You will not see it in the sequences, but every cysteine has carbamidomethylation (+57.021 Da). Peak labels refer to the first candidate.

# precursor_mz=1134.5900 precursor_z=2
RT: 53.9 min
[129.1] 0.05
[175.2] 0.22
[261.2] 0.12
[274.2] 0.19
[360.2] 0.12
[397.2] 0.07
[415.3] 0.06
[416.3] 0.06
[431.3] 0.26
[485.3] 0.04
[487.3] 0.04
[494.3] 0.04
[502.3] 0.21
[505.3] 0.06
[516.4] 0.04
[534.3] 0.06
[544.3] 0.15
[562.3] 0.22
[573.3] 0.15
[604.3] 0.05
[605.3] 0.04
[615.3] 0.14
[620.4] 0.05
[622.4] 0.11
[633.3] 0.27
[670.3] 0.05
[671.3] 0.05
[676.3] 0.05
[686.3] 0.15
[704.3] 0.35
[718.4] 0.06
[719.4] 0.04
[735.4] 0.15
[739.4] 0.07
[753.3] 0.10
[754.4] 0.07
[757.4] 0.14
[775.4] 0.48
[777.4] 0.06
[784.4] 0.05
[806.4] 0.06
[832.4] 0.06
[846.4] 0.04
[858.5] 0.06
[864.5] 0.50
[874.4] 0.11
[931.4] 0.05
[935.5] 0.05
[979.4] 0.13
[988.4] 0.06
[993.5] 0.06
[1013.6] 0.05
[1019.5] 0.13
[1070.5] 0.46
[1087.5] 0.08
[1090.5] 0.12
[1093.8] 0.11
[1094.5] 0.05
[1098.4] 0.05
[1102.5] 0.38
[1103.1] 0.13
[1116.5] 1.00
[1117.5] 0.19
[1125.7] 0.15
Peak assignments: y1 (175.2), b4 (485.3), y4 (544.3), b5-18 (604.3), b5 (622.4), b6-17 (718.4), b6 (735.4), b7 (806.4), y7 (858.5), b8 (935.5), y18^2 (1070.5), y9 (1087.5), precursor-18^2 (1125.7)
Best candidate: KLENHLAEM[Oxidation]VTQANEQLKR
Match probability: 99%
Modifications: oxidation on M9
Chemical formula: C95H162N30O32S
Monoisotopic mass: 2267.1692 Da
Error: -1.7 ppm
Explained intensity: 19%
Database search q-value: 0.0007
Precursor neutral mass: 2267.165 Da
Stretches of unproven order: L2-N4, M9-V10, T11-Q12, A13-E15, Q16-K18

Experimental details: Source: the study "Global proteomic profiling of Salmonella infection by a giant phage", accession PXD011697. The sample is from Salmonella phage SPN3US. Conditions of this sample: material: cells; medium: M9CA medium with glucose. Digestion protease: trypsin. Spectrometer: Orbitrap Fusion Lumos. Fragment tolerance: 0.5 m/z.